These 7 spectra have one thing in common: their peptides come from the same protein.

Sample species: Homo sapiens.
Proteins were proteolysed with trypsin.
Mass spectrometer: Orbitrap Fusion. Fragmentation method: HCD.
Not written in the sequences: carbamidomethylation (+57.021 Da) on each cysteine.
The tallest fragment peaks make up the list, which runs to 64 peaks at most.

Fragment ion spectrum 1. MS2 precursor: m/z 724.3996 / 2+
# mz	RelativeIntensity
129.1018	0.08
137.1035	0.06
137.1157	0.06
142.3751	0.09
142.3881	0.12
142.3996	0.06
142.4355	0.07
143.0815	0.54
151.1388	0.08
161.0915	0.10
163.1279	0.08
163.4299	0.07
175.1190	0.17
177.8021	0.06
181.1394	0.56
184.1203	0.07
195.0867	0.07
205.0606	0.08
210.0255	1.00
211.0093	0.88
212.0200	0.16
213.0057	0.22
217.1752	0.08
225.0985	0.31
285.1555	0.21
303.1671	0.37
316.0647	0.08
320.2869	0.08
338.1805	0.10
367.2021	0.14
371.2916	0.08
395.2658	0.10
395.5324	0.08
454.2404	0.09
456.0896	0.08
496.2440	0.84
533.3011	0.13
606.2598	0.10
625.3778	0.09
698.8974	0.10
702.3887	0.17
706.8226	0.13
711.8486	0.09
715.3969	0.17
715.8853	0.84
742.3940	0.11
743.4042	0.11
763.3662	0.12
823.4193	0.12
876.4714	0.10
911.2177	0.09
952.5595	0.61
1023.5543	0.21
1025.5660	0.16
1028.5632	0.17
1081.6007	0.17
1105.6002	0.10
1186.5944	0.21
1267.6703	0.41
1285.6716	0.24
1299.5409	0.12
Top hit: R[Label:13C(6)]VTYVVLDEADR[Label:13C(6)]
Certainty: very strong, 99%
Alternative assignments: nothing close
Annotated peaks:
163.13: y1-H2O
181.14: y1
367.20: y3
496.24: y4
625.38: b5
715.40: precursor-H2O 2+
715.89: precursor-NH3 2+
823.42: y7
952.56: b8
1081.60: b9
1186.59: y10
1267.67: b11
1285.67: y11

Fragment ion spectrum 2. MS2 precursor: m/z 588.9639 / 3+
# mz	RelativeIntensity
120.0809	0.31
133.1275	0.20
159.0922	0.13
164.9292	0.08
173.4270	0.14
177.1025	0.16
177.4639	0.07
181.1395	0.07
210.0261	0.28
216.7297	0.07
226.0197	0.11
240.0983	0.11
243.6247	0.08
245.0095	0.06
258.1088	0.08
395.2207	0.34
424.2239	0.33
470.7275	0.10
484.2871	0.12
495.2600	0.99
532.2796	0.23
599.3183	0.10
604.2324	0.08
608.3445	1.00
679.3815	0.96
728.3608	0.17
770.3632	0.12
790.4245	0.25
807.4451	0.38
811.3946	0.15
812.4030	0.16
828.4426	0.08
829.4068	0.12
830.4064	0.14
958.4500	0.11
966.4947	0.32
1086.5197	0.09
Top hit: GFK[Label:2H(4)]FDETEQALANER[Label:13C(6)]
Certainty: very strong, 99%
Alternative assignments: nothing close
Annotated peaks:
120.08: imm. F
177.10: a2
181.14: y1
240.10: int(EQ-H2O)
258.11: int(EQ)
395.22: y7-H2O 2+
424.22: y3
470.73: b8-H2O 2+
484.29: b4
495.26: y4
599.32: b5
608.34: y5
679.38: y6
728.36: b6
790.42: y7-NH3
807.45: y7
811.39: b7-H2O
829.41: b7
958.45: b8
1086.52: b9

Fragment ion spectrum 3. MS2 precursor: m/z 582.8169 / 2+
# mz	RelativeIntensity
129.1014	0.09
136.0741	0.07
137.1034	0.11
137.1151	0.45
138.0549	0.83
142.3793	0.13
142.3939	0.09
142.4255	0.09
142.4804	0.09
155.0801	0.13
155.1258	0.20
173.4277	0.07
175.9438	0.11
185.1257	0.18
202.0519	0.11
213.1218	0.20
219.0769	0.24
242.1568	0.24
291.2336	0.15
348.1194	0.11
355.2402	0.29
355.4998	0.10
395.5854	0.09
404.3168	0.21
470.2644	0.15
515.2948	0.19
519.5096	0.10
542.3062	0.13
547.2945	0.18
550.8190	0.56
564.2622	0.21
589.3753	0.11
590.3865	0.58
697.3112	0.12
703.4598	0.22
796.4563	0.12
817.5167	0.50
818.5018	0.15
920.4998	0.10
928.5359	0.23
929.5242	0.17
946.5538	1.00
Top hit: AM[Oxidation]ENIGELK[Label:13C(6)15N(2)]K[Label:13C(6)15N(2)]
Certainty: very strong, 99%
Alternative assignments: nothing close
Annotated peaks:
137.12: y1-H2O
155.08: b2-CH4SO
155.13: y1
219.08: b2
291.23: y2
348.12: b3
404.32: y3
515.29: y9-CH4SO 2+
547.29: y9 2+
590.39: y5
697.31: b7-CH4SO
703.46: y6
817.52: y7
928.54: y8-H2O
929.52: y8-NH3
946.55: y8

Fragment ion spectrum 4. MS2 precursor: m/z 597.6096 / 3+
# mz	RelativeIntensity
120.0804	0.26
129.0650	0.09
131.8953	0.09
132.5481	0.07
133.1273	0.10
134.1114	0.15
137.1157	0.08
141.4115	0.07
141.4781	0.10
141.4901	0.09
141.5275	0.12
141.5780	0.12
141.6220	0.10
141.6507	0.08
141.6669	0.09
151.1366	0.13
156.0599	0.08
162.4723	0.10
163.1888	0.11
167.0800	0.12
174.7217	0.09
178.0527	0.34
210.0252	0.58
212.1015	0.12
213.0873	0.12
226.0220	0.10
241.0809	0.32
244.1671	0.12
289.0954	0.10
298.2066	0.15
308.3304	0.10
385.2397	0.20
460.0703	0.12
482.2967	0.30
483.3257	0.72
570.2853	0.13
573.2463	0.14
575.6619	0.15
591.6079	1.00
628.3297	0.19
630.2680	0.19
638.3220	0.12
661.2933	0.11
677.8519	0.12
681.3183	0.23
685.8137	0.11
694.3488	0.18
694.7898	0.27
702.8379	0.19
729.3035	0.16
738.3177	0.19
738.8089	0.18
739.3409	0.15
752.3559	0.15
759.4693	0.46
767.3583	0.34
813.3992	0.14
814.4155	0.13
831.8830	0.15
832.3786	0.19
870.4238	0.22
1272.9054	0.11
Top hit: QEEER[Label:13C(6)]QDGGQNESFK[Label:2H(4)]
Certainty: very strong, 99%
Alternative assignments: nothing close
Annotated peaks:
120.08: imm. F
133.13: y1-H2O
134.11: y1-NH3
151.14: y1
241.08: b2-NH3
298.21: y2
385.24: y3
573.25: b10-H2O 2+
591.61: precursor-H2O 3+
628.33: y5
630.27: b11-H2O 2+
638.32: y11 2+
661.29: b5-NH3
694.79: b12-H2O 2+
702.84: y12 2+
738.32: b13-H2O 2+
738.81: b13-NH3 2+
767.36: y13 2+
813.40: y7
831.88: y14 2+
832.38: y14 2+ iso1
870.42: y8

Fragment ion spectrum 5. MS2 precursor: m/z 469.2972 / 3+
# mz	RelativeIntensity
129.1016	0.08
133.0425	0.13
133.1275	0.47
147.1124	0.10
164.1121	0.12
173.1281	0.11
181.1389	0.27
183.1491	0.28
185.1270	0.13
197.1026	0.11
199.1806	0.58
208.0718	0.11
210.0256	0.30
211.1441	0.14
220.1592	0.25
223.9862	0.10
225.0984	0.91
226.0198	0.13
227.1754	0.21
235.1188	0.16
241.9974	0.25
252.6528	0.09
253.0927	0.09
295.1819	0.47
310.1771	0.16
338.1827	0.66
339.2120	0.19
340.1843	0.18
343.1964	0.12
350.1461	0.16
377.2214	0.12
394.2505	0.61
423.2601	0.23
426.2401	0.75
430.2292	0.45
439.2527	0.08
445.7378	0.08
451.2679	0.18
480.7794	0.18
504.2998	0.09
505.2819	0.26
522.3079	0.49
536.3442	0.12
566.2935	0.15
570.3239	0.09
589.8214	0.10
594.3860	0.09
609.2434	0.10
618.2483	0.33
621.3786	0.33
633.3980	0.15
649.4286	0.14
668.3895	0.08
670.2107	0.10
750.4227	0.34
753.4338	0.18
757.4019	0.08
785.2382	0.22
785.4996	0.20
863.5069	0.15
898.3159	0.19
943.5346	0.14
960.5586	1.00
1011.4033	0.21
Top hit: ILSK[Label:2H(4)]PIEVQVGGR[Label:13C(6)]
Certainty: very strong, 99%
Alternative assignments: nothing close
Annotated peaks:
164.11: y1-NH3
181.14: y1
199.18: a2
227.18: b2
295.18: y3
340.18: int(PIE)
377.22: y4-NH3
394.25: y4
439.25: int(PIEV)
480.78: y9 2+
505.28: y5-NH3
522.31: y5
621.38: y6
750.42: y7
785.50: b7
863.51: y8
943.53: y9-NH3
960.56: y9

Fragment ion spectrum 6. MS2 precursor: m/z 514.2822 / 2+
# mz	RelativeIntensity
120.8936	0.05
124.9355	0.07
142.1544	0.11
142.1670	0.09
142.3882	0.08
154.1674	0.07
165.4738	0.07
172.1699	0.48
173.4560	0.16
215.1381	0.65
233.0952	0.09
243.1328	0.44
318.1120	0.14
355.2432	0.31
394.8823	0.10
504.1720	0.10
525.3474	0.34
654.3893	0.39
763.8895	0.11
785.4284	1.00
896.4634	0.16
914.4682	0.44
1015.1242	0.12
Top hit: LEMEGITVK[Label:13C(6)15N(2)]
Certainty: very strong, 99%
Alternative assignments: nothing close
Annotated peaks:
215.14: a2
243.13: b2
318.11: int(MEG)
355.24: y3
525.35: y5
654.39: y6
785.43: y7
896.46: y8-H2O
914.47: y8

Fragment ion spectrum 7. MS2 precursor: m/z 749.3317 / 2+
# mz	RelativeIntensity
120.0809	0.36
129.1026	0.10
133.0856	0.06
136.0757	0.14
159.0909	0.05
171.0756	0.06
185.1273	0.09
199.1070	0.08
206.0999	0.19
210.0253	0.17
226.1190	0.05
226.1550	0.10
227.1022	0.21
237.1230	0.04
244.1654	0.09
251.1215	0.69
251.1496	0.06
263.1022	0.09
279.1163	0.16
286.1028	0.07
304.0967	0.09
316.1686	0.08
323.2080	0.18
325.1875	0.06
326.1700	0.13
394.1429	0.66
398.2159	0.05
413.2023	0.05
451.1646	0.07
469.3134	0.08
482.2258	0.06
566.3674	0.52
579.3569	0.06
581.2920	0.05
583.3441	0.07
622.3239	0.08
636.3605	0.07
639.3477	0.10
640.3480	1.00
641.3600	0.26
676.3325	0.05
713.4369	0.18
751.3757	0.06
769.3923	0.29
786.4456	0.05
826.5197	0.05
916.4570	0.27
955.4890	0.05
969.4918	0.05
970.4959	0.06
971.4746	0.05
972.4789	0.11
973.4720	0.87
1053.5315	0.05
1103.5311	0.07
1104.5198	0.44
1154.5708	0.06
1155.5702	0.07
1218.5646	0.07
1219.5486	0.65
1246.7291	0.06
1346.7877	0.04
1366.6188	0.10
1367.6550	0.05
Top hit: MFDMGFEPQVMR[Label:13C(6)15N(4)]
Certainty: very strong, 99%
Alternative assignments: nothing close
Annotated peaks:
120.08: imm. F
185.13: y1
199.11: int(EP-CO)
226.12: int(PQ)
227.10: int(EP)
251.12: a2
263.10: int(FD)
279.12: b2
304.10: int(DMG)
316.17: y2
325.19: int(PQV)
394.14: b3
451.16: int(FDMG)
640.35: y5
751.38: y6-H2O
769.39: y6
916.46: y7
973.47: y8
1104.52: y9
1219.55: y10
1366.62: y11

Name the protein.
Probable ATP-dependent RNA helicase DDX46 (DDX46, Q7L014).

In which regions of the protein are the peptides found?
AMENIGELKK (178-187), LEMEGITVK (355-363), RVTYVVLDEADR (522-533), MFDMGFEPQVMR (534-545), ILSKPIEVQVGGR (574-586), GFKFDETEQALANER (777-791), QEEERQDGGQNESFK (916-930).

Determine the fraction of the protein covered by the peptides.
Out of 1031 residues, 86; that is 8%.